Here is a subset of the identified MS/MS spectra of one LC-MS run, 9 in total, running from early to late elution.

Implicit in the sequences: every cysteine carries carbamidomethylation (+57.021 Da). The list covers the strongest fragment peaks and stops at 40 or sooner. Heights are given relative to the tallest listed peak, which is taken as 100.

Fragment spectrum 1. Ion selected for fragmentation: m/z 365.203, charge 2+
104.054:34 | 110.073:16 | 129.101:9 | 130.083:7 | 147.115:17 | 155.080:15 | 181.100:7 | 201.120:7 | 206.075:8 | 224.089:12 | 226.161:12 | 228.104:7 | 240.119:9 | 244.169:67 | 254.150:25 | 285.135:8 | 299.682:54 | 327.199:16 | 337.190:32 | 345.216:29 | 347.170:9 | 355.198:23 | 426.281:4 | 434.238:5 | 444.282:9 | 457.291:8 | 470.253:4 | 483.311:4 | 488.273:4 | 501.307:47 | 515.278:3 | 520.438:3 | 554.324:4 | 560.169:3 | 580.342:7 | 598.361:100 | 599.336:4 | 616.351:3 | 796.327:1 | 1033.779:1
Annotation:
* 147.12 = y1 +K
* 244.17 = y2 +P
* 345.22 = y3 +T
* 444.28 = y4 +V
* 501.31 = y5 +G
* 598.36 = y6 +P
* 299.68 = y6(2+)
* 327.20 = y3-H2O
* 426.28 = y4-H2O
* 580.34 = y6-H2O
* 254.15 = internal PGV
* 355.20 = internal PGVT
* 104.05 = Imm-M
Top hit: MPGVTPK, 99%
Modified residues: none
Bonds covered: 6 of 6
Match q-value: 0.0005
Protein: Peptidylglycine alpha-amidating monooxygenase (PAM, G1SFR5)
Location: 64-70
Taxon: Oryctolagus cuniculus
Measured neutral mass: 728.391 Da
Stretches of unproven order: none

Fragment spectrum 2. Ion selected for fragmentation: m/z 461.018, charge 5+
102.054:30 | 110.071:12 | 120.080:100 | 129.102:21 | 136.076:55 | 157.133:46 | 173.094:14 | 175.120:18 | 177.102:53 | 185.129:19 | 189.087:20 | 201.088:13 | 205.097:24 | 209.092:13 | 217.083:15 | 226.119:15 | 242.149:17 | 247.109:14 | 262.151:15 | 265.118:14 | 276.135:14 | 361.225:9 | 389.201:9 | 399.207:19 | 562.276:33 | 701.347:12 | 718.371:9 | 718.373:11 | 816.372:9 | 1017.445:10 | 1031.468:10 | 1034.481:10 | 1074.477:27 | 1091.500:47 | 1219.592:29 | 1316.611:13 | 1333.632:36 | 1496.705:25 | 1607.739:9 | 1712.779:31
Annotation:
* 175.12 = y1 +R
* 262.15 = y2 +S
* 399.21 = y3 +H
* 562.28 = y4 +Y
* 718.37 = y5 +R
* 1034.48 = y8 +SND
* 1091.50 = y9 +G
* 1219.59 = y10 +K
* 1333.63 = y11 +N
* 1496.71 = y12 +Y
* 1712.78 = y14 +SE
* 185.13 = b2 +AL
* 242.15 = b3 +G
* 701.35 = y5-NH3
* 816.37 = y6-NH3
* 1017.45 = y8-NH3
* 1074.48 = y9-NH3
* 1316.61 = y11-NH3
* 1607.74 = y13-H2O
* 157.13 = a2
* 173.09 = internal AE-CO
* 177.10 = internal GF-CO
* 189.09 = internal ES-CO
* 201.09 = internal AE
* 205.10 = internal GF
* 217.08 = internal ES
* 276.14 = internal GFA
* 102.05 = Imm-E
* 110.07 = Imm-H
* 120.08 = Imm-F
* 136.08 = Imm-Y
Top hit: ALGFAESEYNKGSNDRYHSR, 99%
Modified residues: none
Bonds covered: 13 of 19
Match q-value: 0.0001
Protein: Cystatin-C (CST3, O97862)
Location: 54-73
Taxon: Oryctolagus cuniculus
Measured neutral mass: 2300.054 Da
Stretches of unproven order: A1-L2, F4-E6, S7-E8, S13-D15

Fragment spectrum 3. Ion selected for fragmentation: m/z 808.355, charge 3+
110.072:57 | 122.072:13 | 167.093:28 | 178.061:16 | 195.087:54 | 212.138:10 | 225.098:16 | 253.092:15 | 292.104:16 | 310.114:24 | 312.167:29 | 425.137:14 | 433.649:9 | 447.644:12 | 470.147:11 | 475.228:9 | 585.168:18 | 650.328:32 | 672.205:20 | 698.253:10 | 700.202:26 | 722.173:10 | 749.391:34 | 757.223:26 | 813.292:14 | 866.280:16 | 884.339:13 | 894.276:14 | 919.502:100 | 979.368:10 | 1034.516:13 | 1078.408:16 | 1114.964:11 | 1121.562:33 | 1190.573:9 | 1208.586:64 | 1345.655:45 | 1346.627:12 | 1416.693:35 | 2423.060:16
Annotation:
* 650.33 = y6
* 749.39 = y7 +V
* 919.50 = y9 +GL
* 1034.52 = y10 +D
* 1121.56 = y11 +S
* 1208.59 = y12 +S
* 1345.66 = y13 +H
* 1416.69 = y14 +A
* 1114.96 = y21(2+)
* 195.09 = b2 +GH
* 310.11 = b3 +D
* 425.14 = b4 +D
* 585.17 = b5 +C
* 757.22 = b7 +GD
* 894.28 = b8 +H
* 447.64 = b8(2+)
* 1078.41 = b10 +LA
* 312.17 = y3-NH3
* 475.23 = y4-NH3
* 1190.57 = y12-H2O
* 292.10 = b3-H2O
* 167.09 = a2
* 866.28 = a8
* 225.10 = internal HS
* 253.09 = internal HD
* 470.15 = internal CGDH
* 110.07 = Imm-H
Top hit: GHDDCGDHLAHSSDGLVGTYGPR, 99%
Modified residues: only the fixed ones
Bonds covered: 14 of 22
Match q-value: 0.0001
Protein: CUB domain-containing protein (LOC103351441, A0A5F9C668)
Location: 427-449
Taxon: Oryctolagus cuniculus
Measured neutral mass: 2422.043 Da
Stretches of unproven order: G1-H2, G6-D7, G15-L16, G18-R23

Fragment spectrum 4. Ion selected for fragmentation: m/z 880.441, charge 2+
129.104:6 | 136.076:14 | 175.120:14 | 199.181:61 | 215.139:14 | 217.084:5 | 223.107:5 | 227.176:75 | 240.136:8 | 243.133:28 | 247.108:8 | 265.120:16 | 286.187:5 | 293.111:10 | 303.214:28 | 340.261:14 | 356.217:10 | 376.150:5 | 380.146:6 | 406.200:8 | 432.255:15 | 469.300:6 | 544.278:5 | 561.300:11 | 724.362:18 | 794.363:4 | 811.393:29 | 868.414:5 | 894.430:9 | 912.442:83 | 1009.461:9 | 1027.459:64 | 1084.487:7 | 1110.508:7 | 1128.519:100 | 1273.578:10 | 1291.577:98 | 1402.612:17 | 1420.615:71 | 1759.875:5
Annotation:
* 175.12 = y1 +R
* 303.21 = y2 +K
* 432.26 = y3 +E
* 561.30 = y4 +E
* 724.36 = y5 +Y
* 811.39 = y6 +S
* 912.44 = y7 +T
* 1027.46 = y8 +D
* 1128.52 = y9 +T
* 1291.58 = y10 +Y
* 1420.62 = y11 +E
* 227.18 = b2 +LL
* 340.26 = b3 +L
* 469.30 = b4 +E
* 286.19 = y2-NH3
* 544.28 = y4-NH3
* 794.36 = y6-NH3
* 894.43 = y7-H2O
* 1009.46 = y8-H2O
* 1110.51 = y9-H2O
* 1273.58 = y10-H2O
* 1402.61 = y11-H2O
* 199.18 = a2
* 1759.88 = parent
* 215.14 = internal LE-CO
* 217.08 = internal TD
* 243.13 = internal LE
* 247.11 = internal YT-H2O
* 265.12 = internal YT
* 293.11 = internal EY
* 356.22 = internal LLE
* 380.15 = internal YTD
* 406.20 = internal LEY
* 136.08 = Imm-Y
Top hit: LLLEYTDTSYEEKR, 99%
Modified residues: none
Bonds covered: 12 of 13
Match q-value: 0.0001
Measured neutral mass: 1758.867 Da
Stretches of unproven order: none

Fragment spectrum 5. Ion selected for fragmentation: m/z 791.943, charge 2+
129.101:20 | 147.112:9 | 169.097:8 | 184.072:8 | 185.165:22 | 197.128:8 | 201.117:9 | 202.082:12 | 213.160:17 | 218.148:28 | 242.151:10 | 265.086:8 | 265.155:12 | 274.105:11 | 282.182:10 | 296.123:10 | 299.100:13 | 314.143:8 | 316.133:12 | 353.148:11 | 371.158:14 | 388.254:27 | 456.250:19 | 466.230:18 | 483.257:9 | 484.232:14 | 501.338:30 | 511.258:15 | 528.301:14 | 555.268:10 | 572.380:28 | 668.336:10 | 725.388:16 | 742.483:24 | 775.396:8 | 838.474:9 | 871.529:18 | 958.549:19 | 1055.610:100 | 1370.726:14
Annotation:
* 147.11 = y1 +K
* 218.15 = y2 +A
* 388.25 = y4 +GI
* 501.34 = y5 +L
* 572.38 = y6 +A
* 742.48 = y8 +GL
* 871.53 = y9 +E
* 958.55 = y10 +S
* 1055.61 = y11 +P
* 528.30 = y11(2+)
* 1370.73 = y14 +SNN
* 213.16 = b2 +VL
* 129.10 = y1-H2O
* 282.18 = b3-H2O
* 511.26 = b5-NH3
* 185.17 = a2
* 184.07 = internal SN-H2O
* 202.08 = internal SN
* 242.15 = internal GLA
* 371.16 = internal PSEG
Top hit: VLSNNPSEGLALGIAK, 99%
Modified residues: none
Bonds covered: 10 of 15
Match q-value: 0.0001
Protein: Glutathione synthetase (GSS, G1SH63)
Location: 179-194
Taxon: Oryctolagus cuniculus
Measured neutral mass: 1581.871 Da
Stretches of unproven order: V1-L2, S3-N5, G9-L10, G13-I14

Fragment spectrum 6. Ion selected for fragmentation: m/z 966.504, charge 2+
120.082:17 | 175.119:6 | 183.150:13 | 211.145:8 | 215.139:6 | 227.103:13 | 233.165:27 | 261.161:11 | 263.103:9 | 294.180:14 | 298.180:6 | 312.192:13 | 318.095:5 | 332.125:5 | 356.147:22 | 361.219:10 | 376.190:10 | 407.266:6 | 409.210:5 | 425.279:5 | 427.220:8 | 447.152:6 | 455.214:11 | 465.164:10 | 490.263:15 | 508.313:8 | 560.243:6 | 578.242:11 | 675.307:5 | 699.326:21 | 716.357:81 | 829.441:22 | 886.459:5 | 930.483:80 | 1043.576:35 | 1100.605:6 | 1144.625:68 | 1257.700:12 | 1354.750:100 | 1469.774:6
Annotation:
* 175.12 = y1 +R
* 361.22 = y3 +VS
* 490.26 = y4 +E
* 716.36 = y6 +PE
* 829.44 = y7 +I
* 930.48 = y8 +T
* 1043.58 = y9 +I
* 1144.63 = y10 +T
* 1257.70 = y11 +I
* 1354.75 = y12 +P
* 1469.77 = y13 +D
* 261.16 = b2 +LF
* 376.19 = b3 +D
* 578.24 = b5 +SD
* 675.31 = b6 +P
* 699.33 = y6-NH3
* 560.24 = b5-H2O
* 233.17 = a2
* 183.15 = internal PI-CO
* 211.15 = internal PI
* 215.14 = internal IT
* 227.10 = internal PE
* 263.10 = internal FD
* 294.18 = internal PIT-H2O
* 312.19 = internal PIT
* 318.10 = internal DSD
* 356.15 = internal PEE
* 425.28 = internal PITI
* 427.22 = internal DPIT
* 455.21 = internal PEEV
* 465.16 = internal FDSD
* 120.08 = Imm-F
Top hit: LFDSDPITITIPEEVSR, 99%
Modified residues: none
Bonds covered: 13 of 16
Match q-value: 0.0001
Protein: Clusterin (CLU, Q9XSC5)
Location: 407-423
Taxon: Oryctolagus cuniculus
Measured neutral mass: 1930.993 Da
Stretches of unproven order: L1-F2, P12-E13, V15-S16

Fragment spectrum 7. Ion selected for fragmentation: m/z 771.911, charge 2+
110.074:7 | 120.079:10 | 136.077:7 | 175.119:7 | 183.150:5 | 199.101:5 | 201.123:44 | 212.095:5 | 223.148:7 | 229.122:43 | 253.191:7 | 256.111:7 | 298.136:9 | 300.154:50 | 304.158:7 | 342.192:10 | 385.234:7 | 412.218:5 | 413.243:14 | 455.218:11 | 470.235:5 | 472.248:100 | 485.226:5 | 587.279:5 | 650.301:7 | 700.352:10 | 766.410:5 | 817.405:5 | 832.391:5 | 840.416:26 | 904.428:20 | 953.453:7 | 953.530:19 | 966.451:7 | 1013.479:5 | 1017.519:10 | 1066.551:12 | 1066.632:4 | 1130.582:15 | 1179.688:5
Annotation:
* 175.12 = y1 +R
* 304.16 = y2 +E
* 472.25 = y4 +PA
* 587.28 = y5 +D
* 700.35 = y6 +L
* 904.43 = y8 +GM(+15.99)
* 1017.52 = y9 +L
* 1130.58 = y10 +L
* 229.12 = b2 +DL
* 300.15 = b3 +A
* 413.24 = b4 +I
* 455.22 = y4-NH3
* 840.42 = y8-CH4SO
* 201.12 = a2
Top hit: DLAILLGM(+15.99)LDPAER, 99%
Modified residues: oxidation on M8
Bonds covered: 10 of 13
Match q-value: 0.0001
Protein: Peroxiredoxin-6 (PRDX6, A0A5F9DUR5)
Location: 109-122
Taxon: Oryctolagus cuniculus
Measured neutral mass: 1541.807 Da
Stretches of unproven order: D1-L2, G7-M8, P11-A12

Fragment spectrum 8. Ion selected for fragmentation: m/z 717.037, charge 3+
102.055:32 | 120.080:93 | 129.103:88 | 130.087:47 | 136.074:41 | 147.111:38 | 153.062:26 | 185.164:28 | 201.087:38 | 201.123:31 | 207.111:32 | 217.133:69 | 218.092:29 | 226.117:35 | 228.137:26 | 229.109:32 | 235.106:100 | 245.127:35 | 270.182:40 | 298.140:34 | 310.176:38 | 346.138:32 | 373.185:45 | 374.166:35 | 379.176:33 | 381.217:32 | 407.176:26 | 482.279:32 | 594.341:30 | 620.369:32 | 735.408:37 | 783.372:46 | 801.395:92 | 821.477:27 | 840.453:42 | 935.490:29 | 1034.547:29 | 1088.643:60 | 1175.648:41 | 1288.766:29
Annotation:
* 147.11 = y1 +K
* 310.18 = y2 +Y
* 381.22 = y3 +A
* 1088.64 = y9
* 1288.77 = y11 +LS
* 129.10 = y1-H2O
* 130.09 = y1-NH3
* 218.09 = a2
* 136.07 = Imm-Y
Top hit: NMDNLDSALSPLRDLLAYK, 90%
Modified residues: none
Bonds covered: 5 of 18
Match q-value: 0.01
Measured neutral mass: 2148.089 Da
Stretches of unproven order: N1-A8, L9-S10, P11-L16

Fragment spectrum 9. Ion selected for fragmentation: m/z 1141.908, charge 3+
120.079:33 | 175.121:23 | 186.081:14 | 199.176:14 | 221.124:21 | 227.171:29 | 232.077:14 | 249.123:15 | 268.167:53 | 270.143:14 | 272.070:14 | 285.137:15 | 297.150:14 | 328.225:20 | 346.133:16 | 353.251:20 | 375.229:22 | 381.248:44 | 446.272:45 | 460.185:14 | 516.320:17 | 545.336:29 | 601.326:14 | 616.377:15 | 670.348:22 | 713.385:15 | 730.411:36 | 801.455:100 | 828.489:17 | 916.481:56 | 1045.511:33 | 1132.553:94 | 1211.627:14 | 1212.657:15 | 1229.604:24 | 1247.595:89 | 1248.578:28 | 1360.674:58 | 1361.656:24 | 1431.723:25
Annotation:
* 175.12 = y1 +R
* 375.23 = y3 +SL
* 446.27 = y4 +A
* 545.34 = y5 +V
* 616.38 = y6 +A
* 730.41 = y7 +N
* 801.46 = y8 +A
* 916.48 = y9 +D
* 1045.51 = y10 +E
* 1132.55 = y11 +S
* 1247.60 = y12 +D
* 1360.67 = y13 +L
* 1431.72 = y14 +A
* 1248.58 = y24(2+)
* 328.23 = b3 +LLT
* 713.39 = y7-NH3
* 249.12 = internal TF
* 268.17 = internal PGL
* 381.25 = internal PGLL
* 460.19 = internal CALD
* 120.08 = Imm-F
Top hit: LLTPGLLYGNLGGSVTFECALDSEDANAVASLR, 90%
Modified residues: only the fixed ones
Bonds covered: 15 of 32
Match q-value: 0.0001
Protein: Polymeric immunoglobulin receptor (PIGR, P01832)
Location: 242-274
Taxon: Oryctolagus cuniculus
Measured neutral mass: 3422.702 Da
Stretches of unproven order: L1-T3, P4-G9, N10-C19, S31-L32

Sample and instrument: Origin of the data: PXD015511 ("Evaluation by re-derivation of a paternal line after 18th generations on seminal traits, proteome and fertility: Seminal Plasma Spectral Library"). Origin (species): Oryctolagus cuniculus. The study asks whether 18 generations of selection for daily weight gain in a paternal rabbit line changed semen traits, the seminal plasma and sperm proteome, and fertility, by comparing two groups re-derived from vitrified embryos. These runs form a spectral library: a pool of seminal plasma from both groups, split into gel slices and run in data-dependent mode to support later SWATH quantification. Sample conditions: strain: paternal line R; material: seminal plasma; extract: 1D SDS-PAGE gel slices, in-gel trypsin digest. Peptides were produced with trypsin as the protease. The mass spectrometer used for acquisition was TripleTOF 5600.